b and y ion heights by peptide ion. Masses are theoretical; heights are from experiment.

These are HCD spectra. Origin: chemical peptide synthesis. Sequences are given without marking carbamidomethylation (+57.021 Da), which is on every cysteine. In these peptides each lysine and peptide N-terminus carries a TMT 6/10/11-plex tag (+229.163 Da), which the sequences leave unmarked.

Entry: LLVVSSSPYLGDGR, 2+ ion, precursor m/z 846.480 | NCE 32
175.1190 7 y1
232.1404 100 y2
343.2543 63 b1
347.1674 2 y3
404.1888 5 y4
456.3383 66 b2
517.2729 4 y5
555.4067 66 b3
654.4752 39 b4
680.3362 1 y6
741.5072 15 b5
777.3890 17 y7
828.5392 10 b6
864.4210 11 y8
915.5712 21 b7
951.4531 13 y9
1038.4851 42 y10
1137.5535 49 y11
1175.6874 9 b9
1236.6219 36 y12
1288.7714 6 b10
1345.7928 2 b11
1349.7059 38 y13
1460.8198 22 b12
1517.8413 3 b13

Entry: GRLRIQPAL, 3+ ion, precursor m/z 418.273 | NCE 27
132.1019 55 y1
203.1390 6 y2
222.1500 19 b2++
300.1918 39 y3
356.7426 23 b4++
413.2846 61 b5++
428.2504 6 y4
477.3139 87 b6++
525.8403 13 b7++
561.3589 100 b8++
810.5196 6 y7

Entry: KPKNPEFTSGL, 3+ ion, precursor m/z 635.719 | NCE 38
132.1019 40 y1
189.1234 52 y2
276.1554 22 y3
294.2177 43 b1++
377.2031 7 y4
521.3730 17 b3++
524.2715 3 y5
578.3945 71 b4++
587.4281 40 b1
626.9208 5 b5++
691.4421 100 b6++
750.3668 7 y7
764.9764 55 b7++
815.5002 31 b8++
859.0162 10 b9++
887.5270 14 b10++
1318.7205 9 y10

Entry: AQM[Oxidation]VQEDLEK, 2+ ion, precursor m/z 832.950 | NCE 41
301.2073 97 b1
376.2757 84 y1
429.2659 100 b2
505.3183 34 y2
576.3013 15 b3
618.4024 71 y3
675.3697 3 b4
733.4293 25 y4
803.4283 2 b5
862.4719 18 y5
932.4709 2 b6
990.5305 16 y6
1047.4978 4 b7
1089.5989 12 y7

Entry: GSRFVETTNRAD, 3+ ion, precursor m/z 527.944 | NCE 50
134.0448 36 y1
205.0819 22 y2
265.6660 100 b3++
339.2003 14 b4++
361.1830 22 y3
374.2237 58 b2
388.7345 28 b5++
453.2558 75 b6++
475.2259 31 y4
503.7796 25 b7++
554.3034 19 b8++
576.2736 39 y5
611.3249 33 b9++
677.3213 61 y6
806.3639 47 y7
905.4323 28 y8
1052.5007 17 y9

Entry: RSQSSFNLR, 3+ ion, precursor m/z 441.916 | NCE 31
175.1190 43 y1
193.6393 7 b1++
237.1553 3 b2++
288.2030 8 y2
301.1846 4 b3++
344.7006 4 b4++
388.2166 15 b5++
402.2459 21 y3
461.7508 30 b6++
473.3033 18 b2
518.7723 100 b7++
549.3143 38 y4
575.3143 24 b8++
636.3464 45 y5
723.3784 30 y6
775.4260 2 b5
851.4370 7 y7
922.4944 3 b6
938.4690 10 y8
1036.5374 11 b7

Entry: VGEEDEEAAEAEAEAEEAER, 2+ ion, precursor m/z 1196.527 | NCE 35
175.1190 55 y1
304.1616 5 y2
329.2386 55 b1
375.1987 38 y3
386.2601 16 b2
504.2412 34 y4
515.3027 39 b3
633.2839 9 y5
644.3453 29 b4
704.3210 51 y6
759.3722 100 b5
833.3635 11 y7
888.4148 33 b6
904.4007 49 y8
1017.4574 57 b7
1033.4432 14 y9
1088.4945 45 b8
1104.4803 51 y10
1159.5316 39 b9
1233.5229 21 y11
1288.5742 46 b10
1304.5601 30 y12
1359.6113 22 b11
1375.5972 46 y13
1488.6539 29 b12
1504.6398 28 y14
1559.6910 11 b13
1633.6824 62 y15
1688.7336 18 b14
1748.7094 19 y16
1759.7708 7 b15
1877.7520 13 y17
1888.8134 6 b16

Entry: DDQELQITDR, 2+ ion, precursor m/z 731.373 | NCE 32
175.1190 100 y1
290.1459 6 y2
345.1971 24 b1
391.1936 9 y3
460.2241 64 b2
504.2776 7 y4
559.2778 1 y9++
588.2827 15 b3
632.3362 9 y5
717.3253 60 b4
745.4203 24 y6
830.4093 35 b5
874.4629 8 y7
958.4679 56 b6
1002.5214 41 y8
1071.5520 17 b7
1117.5483 23 y9
1172.5996 4 b8
1287.6266 38 b9

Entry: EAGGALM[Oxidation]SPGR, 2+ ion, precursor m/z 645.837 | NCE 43
175.1190 47 y1
232.1404 4 y2
329.1932 73 y3
359.2128 65 b1
416.2252 30 y4
430.2499 22 b2
487.2714 15 b3
544.2928 40 b4
615.3300 100 b5
728.4140 49 b6
861.4247 2 y9
875.4494 3 b7
962.4814 2 b8